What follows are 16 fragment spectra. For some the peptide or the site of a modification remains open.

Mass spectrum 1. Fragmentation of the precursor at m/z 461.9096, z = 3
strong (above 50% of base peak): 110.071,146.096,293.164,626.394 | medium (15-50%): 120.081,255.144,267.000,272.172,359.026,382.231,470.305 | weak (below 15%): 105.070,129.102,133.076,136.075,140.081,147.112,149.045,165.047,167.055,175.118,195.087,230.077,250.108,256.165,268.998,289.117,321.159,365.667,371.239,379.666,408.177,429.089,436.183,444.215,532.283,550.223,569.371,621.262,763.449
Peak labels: 175.118: y1 +R, 272.172: y2 +P, 371.239: y3 +V, 470.305: y4 +V, 569.371: y5 +V, 626.394: y6 +G, 763.449: y7 +H, 382.231: y7^2+, 532.283: y10^2+ +DNA, 321.159: b2 +(+26.02)-FF, 436.183: b3 +D, 550.223: b4 +N, 621.262: b5 +A, 379.666: b6^2+ +H, 408.177: b7^2+ +G, 255.144: y2-17, 146.096: a1, 293.164: a2, 195.087: int(HG), 230.077: int(DN), 256.165: int(GVV), 110.071: imm(H), 120.081: imm(F)
Putative peptide: (+26.02)-FFDNAHGVVVPR
ID confidence: good
PTMs: an acetaldehyde adduct on the N-terminus
Source protein: UTP--glucose-1-phosphate uridylyltransferase (DASC09_060970, A0AAV5QXC7)

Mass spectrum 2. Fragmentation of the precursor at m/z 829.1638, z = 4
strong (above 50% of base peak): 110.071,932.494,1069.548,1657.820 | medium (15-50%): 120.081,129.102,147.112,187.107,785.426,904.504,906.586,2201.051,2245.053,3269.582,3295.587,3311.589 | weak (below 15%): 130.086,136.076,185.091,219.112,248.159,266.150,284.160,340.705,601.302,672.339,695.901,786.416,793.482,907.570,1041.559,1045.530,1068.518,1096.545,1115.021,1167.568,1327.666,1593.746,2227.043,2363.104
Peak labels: 147.112: y1 +K, 2245.053: y21, 601.302: b5, 672.339: b6 +A, 785.426: b7 +L, 932.494: b8 +F, 1069.548: b9 +H, 129.102: y1-18, 130.086: y1-17, 2227.043: y21-18, 1115.021: b21-17^2+, 1041.559: a9, 185.091: int(PS), 187.107: int(SV), 266.150: int(PSV-18), 284.160: int(PSV), 110.071: imm(H), 120.081: imm(F), 136.076: imm(Y)
Putative peptide: FRAPEALFHPSVLGLESAGIDETTYNSILK and a calcium ion in place of two protons (+37.947 Da), position not fixed by the fragments
ID confidence: tentative

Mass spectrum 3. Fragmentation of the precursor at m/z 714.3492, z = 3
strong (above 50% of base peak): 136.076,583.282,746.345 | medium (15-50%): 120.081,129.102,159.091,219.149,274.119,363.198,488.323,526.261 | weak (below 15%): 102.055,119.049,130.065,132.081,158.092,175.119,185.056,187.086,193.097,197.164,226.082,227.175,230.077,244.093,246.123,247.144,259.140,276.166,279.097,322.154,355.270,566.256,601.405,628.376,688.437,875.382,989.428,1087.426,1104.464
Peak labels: 175.119: y1 +R, 276.166: y2 +T, 363.198: y3 +S, 526.261: y4 +Y, 583.282: y5 +G, 746.345: y6 +Y, 875.382: y7 +E, 989.428: y8 +N, 1104.464: y9 +D, 247.144: b2 +FV, 601.405: b5 +K(+14.02)LV, 688.437: b6 +S, 158.092: y1-17, 259.140: y2-17, 566.256: y5-17, 1087.426: y9-17, 219.149: a2, 226.082: int(NE-18), 230.077: int(DN), 244.093: int(NE), 246.123: int(SW-28), 274.119: int(SW), 279.097: int(YD), 355.270: int(VK(+14.02)L), 102.055: imm(E), 120.081: imm(F), 136.076: imm(Y), 159.091: imm(W)
Putative peptide: FVK(+14.02)LVSWYDNEYGYSTR
ID confidence: tentative

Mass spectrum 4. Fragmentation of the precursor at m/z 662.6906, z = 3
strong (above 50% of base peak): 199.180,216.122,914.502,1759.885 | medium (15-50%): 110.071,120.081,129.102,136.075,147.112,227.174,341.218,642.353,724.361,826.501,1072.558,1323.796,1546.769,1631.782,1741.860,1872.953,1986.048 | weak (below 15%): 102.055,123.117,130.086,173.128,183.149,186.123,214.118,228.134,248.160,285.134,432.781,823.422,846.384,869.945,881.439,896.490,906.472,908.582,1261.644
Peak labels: 147.112: y1 +K, 248.160: y2 +T, 914.502: y8, 1261.644: y11 +PID(+21.98), 724.361: y13^2+ +GE, 1546.769: y14 +V, 823.422: y15^2+ +V, 1759.885: y16 +N, 1872.953: y17 +I, 227.174: b2 +II, 341.218: b3 +N, 1072.558: b10, 869.945: b16^2+, 129.102: y1-18, 130.086: y1-17, 896.490: y8-18, 1741.860: y16-18, 199.180: a2, 1986.048: precursor, 186.123: int(NV-28), 214.118: int(NV), 228.134: int(IN), 102.055: imm(E)
Putative peptide: IINVVGEPIDERGPINTK, carrying a sodium ion in place of a proton (+21.982 Da) at an undetermined site
ID confidence: good
Source protein: ATP synthase subunit beta (DASC09_041120, A0AAV5QQN3)

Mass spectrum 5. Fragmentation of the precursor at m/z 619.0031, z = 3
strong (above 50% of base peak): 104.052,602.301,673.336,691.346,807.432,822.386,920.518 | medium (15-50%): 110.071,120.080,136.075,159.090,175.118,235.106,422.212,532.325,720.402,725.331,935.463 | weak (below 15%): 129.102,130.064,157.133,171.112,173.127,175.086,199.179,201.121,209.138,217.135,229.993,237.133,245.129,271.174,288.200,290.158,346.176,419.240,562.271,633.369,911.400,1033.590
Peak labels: none
Putative peptide: no peptide assigned

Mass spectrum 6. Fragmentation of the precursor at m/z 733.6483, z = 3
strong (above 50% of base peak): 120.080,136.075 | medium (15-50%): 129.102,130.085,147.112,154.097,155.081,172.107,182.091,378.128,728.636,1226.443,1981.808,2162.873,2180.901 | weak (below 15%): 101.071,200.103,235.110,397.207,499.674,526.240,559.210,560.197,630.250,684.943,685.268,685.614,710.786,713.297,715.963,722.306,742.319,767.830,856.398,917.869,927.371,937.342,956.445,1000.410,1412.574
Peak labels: 147.112: y1 +K, 397.207: y3 +SY, 526.240: y4 +E, 742.319: y6 +SE, 956.445: y8 +TL, 1000.410: y17^2+, 200.103: b2 +QA, 129.102: y1-18, 130.085: y1-17, 710.786: y12-18^2+, 767.830: y13-17^2+, 917.869: y16-18^2+, 1981.808: y17-18, 182.091: b2-18, 559.210: b5-18, 560.197: b5-17, 630.250: b6-18, 1226.443: b11-17, 101.071: a1, 172.107: a2, 378.128: int(FDD), 120.080: imm(F), 136.075: imm(Y)
Putative peptide: QAFDDAISELDTLSEESYK with a calcium ion in place of two protons (+37.947 Da); the site is not settled
ID confidence: tentative

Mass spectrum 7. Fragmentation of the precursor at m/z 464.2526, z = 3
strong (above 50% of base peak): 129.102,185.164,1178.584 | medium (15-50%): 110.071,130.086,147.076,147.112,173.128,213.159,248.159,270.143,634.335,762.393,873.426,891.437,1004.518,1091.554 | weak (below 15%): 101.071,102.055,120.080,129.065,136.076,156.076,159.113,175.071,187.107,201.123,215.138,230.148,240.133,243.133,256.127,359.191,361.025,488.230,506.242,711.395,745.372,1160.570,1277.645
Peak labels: none
Putative peptide: no reliable match

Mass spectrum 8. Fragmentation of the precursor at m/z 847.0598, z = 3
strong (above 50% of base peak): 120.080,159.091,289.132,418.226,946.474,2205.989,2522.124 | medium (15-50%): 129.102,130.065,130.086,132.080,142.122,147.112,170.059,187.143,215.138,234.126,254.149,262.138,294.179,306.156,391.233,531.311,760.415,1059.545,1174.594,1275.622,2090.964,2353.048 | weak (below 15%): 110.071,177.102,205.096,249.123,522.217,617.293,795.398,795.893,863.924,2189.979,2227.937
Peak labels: 147.112: y1 +K, 294.179: y2 +F, 306.156: y5^2+ +STE, 795.398: y13^2+, 863.924: y14^2+ +H, 2090.964: y17 +SNY, 2205.989: y18 +D, 2353.048: y19 +F, 129.102: y1-18, 130.086: y1-17, 2227.937: b18-18, 110.071: imm(H), 120.080: imm(F), 159.091: imm(W), 795.893: y13^2+ 13C
Putative peptide: WFDSNYHYVR(+14.02)PTFSNSTEFK
ID confidence: speculative
Other candidates: WFDSNYHYVRPTFSNSTE(+14.02)FK, speculative
The site of the modification is ambiguous.

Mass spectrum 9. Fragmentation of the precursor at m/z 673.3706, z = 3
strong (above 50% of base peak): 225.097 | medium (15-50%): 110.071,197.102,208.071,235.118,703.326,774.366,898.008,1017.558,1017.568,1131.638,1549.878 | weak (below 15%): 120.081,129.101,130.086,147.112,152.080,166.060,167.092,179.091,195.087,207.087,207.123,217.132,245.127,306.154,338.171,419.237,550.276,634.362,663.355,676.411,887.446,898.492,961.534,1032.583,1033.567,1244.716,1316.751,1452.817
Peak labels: none
Putative peptide: unknown

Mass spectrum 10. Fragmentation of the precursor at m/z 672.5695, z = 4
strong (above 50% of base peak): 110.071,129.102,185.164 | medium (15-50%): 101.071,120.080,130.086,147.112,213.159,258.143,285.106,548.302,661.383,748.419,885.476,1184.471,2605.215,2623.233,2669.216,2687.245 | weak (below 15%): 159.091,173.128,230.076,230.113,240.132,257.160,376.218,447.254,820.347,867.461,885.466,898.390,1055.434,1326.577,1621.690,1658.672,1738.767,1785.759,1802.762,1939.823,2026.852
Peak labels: 147.112: y1 +K, 376.218: y3 +TQ, 447.254: y4 +A, 548.302: y5 +T, 661.383: y6 +I, 748.419: y7 +S, 885.476: y8 +H, 213.159: b2 +VI, 1055.434: b9, 1184.471: b10 +E, 1802.762: b16, 1939.823: b17 +H, 2026.852: b18 +S, 129.102: y1-18, 130.086: y1-17, 257.160: y2-18, 258.143: y2-17, 867.461: y8-18, 1738.767: b16-64, 1785.759: b16-17, 185.164: a2, 2687.245: precursor, 230.076: int(ND), 230.113: int(TQ), 101.071: imm(Q), 110.071: imm(H), 120.080: imm(F)
Putative peptide: VINDEFGIEEGLM(+15.99)TTVHSITATQK and a calcium ion in place of two protons (+37.947 Da), position not fixed by the fragments
ID confidence: tentative

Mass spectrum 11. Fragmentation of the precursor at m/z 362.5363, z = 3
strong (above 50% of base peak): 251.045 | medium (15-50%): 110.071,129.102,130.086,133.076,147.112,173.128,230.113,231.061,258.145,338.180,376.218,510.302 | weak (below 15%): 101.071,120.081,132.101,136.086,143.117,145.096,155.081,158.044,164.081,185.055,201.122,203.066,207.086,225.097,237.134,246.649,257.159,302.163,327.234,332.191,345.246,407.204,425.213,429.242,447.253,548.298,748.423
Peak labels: 147.112: y1 +K, 376.218: y3 +TQ, 447.253: y4 +A, 548.298: y5 +T, 748.423: y7 +SI, 201.122: b2 +TV, 338.180: b3 +H, 425.213: b4 +S, 129.102: y1-18, 130.086: y1-17, 257.159: y2-18, 258.145: y2-17, 429.242: y4-18, 407.204: b4-18, 173.128: a2, 101.071: imm(Q), 110.071: imm(H)
Putative peptide: TVHSITATQK
ID confidence: firm
PTMs: none
Source protein: Glyceraldehyde-3-phosphate dehydrogenase (DASC09_001690, A0AAV5QDP2)

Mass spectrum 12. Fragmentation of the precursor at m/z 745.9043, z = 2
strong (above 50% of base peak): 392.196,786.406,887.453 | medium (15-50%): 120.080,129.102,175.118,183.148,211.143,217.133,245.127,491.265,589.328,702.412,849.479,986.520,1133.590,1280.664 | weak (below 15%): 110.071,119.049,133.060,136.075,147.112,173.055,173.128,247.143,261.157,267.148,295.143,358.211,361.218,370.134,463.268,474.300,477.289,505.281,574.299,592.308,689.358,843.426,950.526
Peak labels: 175.118: y1 +R, 689.358: y6, 786.406: y7 +P, 887.453: y8 +T, 986.520: y9 +V, 1133.590: y10 +F, 1280.664: y11 +F, 211.143: b2 +IP, 358.211: b3 +F, 505.281: b4 +F, 183.148: a2, 217.133: int(PF-28), 245.127: int(PF), 247.143: int(FV), 267.148: int(FF-28), 295.143: int(FF), 392.196: int(PFF), 491.265: int(PFFV), 592.308: int(PFFVT), 120.080: imm(F)
Putative peptide: IPFFVTPGSE(+14.02)QVR
ID confidence: fair

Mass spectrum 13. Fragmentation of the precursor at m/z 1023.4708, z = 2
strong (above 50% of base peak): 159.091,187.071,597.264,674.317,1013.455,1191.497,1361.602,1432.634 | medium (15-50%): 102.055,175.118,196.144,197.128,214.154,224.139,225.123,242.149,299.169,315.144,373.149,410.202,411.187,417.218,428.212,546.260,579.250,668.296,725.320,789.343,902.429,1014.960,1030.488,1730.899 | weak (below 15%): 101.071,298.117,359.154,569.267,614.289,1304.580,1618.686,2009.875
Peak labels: 175.118: y1 +R, 417.218: y4 +GNA, 546.260: y5 +E, 674.317: y6 +Q, 789.343: y7 +D, 902.429: y8 +L, 1191.497: y10 +C(+57.02)Q(+0.98), 1304.580: y11 +L, 1361.602: y12 +G, 1432.634: y13 +A, 242.149: b2 +QL, 299.169: b3 +G, 428.212: b4 +E, 614.289: b5 +W, 1013.455: y9-18, 224.139: b2-18, 225.123: b2-17, 410.202: b4-18, 411.187: b4-17, 597.264: b5-17, 668.296: b6-17, 725.320: b7-17, 101.071: a1, 214.154: a2, 1014.960: precursor-17^2+, 187.071: int(GE), 315.144: int(WAG), 373.149: int(GEW), 102.055: imm(E), 159.091: imm(W)
Putative peptide: QLGEWAGLC(+57.02)Q(+0.98)LDQEGNAR
ID confidence: firm
PTMs: carbamidomethylation on C9 and deamidation on Q10
Source protein: 40S ribosomal protein S12 (DASC09_016530, A0AAV5QHS4)

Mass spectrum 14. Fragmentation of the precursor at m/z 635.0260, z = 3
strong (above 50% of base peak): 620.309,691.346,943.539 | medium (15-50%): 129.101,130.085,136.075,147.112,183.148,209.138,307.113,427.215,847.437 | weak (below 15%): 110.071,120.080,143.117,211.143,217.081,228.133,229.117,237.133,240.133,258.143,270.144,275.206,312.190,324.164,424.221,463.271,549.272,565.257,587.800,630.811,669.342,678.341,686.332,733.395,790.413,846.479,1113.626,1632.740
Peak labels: none
Putative peptide: none found

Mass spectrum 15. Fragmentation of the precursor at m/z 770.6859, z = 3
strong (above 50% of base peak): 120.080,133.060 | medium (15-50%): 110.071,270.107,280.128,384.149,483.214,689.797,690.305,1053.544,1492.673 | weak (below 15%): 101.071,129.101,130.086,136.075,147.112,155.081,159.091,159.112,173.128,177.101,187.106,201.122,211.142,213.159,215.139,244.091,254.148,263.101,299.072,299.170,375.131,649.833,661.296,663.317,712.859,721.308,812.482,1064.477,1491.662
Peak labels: 133.060: y1 +N, 280.128: y2 +F, 187.106: b2 +SV, 721.308: b6, 1064.477: b9 +ETL, 661.296: b11^2+ +EQ, 689.797: b12^2+ +G, 1491.662: b13 +L, 263.101: y2-17, 159.112: a2, 155.081: int(PG), 211.142: int(LP), 215.139: int(TL), 270.107: int(PGD), 299.170: int(QGL), 384.149: int(PGDN), 483.214: int(PGDNV), 101.071: imm(Q), 110.071: imm(H), 120.080: imm(F), 690.305: b12^2+ 13C, 1492.673: b13 13C
Putative peptide: SVEMHHETLEQGLPGDNVGFN
ID confidence: good
PTMs: none

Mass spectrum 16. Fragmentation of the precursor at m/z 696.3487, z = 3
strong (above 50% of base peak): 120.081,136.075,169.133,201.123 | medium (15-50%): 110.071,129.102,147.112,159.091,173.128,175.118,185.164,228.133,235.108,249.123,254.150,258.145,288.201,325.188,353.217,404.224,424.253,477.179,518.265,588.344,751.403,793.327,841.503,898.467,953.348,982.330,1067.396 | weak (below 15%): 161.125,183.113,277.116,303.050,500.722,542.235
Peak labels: 404.224: y4, 518.265: y5 +N, 793.327: y7 +C(+57.02)D, 953.348: y8 +C(+57.02), 477.179: y8^2+, 1067.396: y9 +N, 201.123: b2 +IS, 183.113: b2-18, 353.217: b4-18, 173.128: a2, 228.133: int(VGA), 254.150: int(PVG), 258.145: int(SLG), 325.188: int(PVGA), 424.253: int(PVGAV)
Putative peptide: ISLGLPVGAVLNC(+57.02)C(+57.02)DNSGAR(+14.02)
ID confidence: speculative
Other candidates: ISLGLPVGAVLNC(+57.02)C(+57.02)D(+14.02)NSGAR, speculative
The site of the modification is ambiguous.

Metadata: The sample derives from Saccharomycopsis capsularis. Peptides were produced with trypsin as the protease. MS used: Q Exactive. The peak lists were processed by MaxQuant, which moves fragments of known charge to their 1+ m/z.